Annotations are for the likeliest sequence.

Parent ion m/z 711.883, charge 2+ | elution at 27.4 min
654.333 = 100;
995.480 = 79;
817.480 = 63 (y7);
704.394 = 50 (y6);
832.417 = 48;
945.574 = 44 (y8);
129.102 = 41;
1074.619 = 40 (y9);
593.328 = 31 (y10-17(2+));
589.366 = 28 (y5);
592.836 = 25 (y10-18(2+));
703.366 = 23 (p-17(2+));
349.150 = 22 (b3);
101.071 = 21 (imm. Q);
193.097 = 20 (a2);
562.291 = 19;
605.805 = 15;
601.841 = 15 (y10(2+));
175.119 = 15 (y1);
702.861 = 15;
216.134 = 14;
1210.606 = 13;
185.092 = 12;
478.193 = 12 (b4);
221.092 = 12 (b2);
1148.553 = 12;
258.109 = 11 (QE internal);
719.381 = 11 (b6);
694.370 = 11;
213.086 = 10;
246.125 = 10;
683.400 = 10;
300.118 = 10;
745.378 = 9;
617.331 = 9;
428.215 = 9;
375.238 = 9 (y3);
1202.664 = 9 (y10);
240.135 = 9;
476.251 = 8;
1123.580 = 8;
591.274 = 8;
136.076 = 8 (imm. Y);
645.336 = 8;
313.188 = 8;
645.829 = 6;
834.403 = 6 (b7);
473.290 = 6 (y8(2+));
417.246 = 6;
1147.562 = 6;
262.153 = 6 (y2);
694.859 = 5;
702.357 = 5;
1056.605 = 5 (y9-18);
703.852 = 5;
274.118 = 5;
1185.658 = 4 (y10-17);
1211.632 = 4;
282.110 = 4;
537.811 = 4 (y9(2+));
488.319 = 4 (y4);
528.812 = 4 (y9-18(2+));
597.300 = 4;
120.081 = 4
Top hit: GYQEKIDTILSR
Assignment confidence: very strong
Modified residues: none
Molecular formula: C62H103N17O21
Matched intensity: 48%
Bond coverage: 10 of 11
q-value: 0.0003
Termini: one end was not made by the enzyme
Residues whose order the peaks leave open: G1-Y2

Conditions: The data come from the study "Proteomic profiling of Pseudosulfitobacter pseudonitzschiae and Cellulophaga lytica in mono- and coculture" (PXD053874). Organisms in this study: Cellulophaga lytica and Pseudosulfitobacter pseudonitzschiae. Experimental condition: material: cells from agar colonies; medium: RMAR agar (1.2% agar). Digestion: trypsin. The fragmentation method was HCD, and the measurements were made on Orbitrap Exploris 480.